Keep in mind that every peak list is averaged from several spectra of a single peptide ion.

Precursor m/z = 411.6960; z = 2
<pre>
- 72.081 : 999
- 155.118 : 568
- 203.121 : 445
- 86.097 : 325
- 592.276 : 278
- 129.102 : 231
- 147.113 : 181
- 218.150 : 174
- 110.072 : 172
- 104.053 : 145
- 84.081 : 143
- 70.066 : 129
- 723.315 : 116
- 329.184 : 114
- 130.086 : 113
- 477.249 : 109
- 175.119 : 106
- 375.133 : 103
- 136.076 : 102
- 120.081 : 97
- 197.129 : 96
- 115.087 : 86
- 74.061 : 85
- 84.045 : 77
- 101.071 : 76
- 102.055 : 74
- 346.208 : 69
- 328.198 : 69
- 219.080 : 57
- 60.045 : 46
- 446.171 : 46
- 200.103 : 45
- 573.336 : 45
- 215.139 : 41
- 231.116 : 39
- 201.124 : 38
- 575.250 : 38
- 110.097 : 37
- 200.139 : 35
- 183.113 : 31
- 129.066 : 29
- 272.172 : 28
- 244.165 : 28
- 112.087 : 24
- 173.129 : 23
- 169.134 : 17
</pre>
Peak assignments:
* 147.113 = y(1) +K
* 218.150 = y(2) +A
* 346.208 = y(3) +Q
* 477.249 = y(4) +M
* 592.276 = y(5) +N(deam)
* 723.315 = y(6) +M
* 231.116 = b(2) +VM
* 129.102 = y(1)-H2O
* 130.086 = y(1)-NH3
* 200.139 = y(2)-H2O
* 201.124 = y(2)-NH3
* 328.198 = y(3)-H2O
* 329.184 = y(3)-NH3
* 575.250 = y(5)-NH3
* 203.121 = a(2)
* 200.103 = internal-QA
* 375.133 = internal-N(deam)MQ
* 446.171 = internal-N(deam)MQA
* 72.081 = imm(V)
* 84.045 = imm(Q-NH3)
* 84.081 = imm(K-NH3)
* 101.071 = imm(Q)
* 104.053 = imm(M)
Sequence: VMN(deam)MQAK (confidence 0.99)
Modified residues: deamidation on N3
Share of listed intensity explained: 62%

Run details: Organism of origin: Escherichia coli. The fragments were produced by HCD.